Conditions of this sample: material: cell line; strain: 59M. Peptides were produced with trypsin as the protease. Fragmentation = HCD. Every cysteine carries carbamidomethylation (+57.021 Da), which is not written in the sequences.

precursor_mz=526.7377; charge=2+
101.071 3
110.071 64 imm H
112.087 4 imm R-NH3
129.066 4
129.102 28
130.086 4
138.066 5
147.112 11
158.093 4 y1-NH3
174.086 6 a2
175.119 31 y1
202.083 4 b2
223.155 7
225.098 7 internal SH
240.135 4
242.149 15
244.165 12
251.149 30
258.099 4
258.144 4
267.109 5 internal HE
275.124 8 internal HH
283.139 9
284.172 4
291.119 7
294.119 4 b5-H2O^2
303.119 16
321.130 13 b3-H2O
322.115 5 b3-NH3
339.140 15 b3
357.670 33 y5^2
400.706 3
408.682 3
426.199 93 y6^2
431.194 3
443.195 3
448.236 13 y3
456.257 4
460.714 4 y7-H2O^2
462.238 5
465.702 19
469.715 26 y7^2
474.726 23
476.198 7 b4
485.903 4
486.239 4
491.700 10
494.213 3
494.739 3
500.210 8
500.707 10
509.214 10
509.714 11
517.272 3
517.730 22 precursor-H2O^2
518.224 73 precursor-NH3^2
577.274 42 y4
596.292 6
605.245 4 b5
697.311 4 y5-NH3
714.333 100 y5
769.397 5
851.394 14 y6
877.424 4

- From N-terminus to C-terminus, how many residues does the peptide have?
  A total of 8 residues.

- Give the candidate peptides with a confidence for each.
  NSHHECIR, probability 0.99

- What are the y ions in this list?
  y1, y3, y4, y5, y6 and y7.

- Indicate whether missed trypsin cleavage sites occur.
  No missed sites.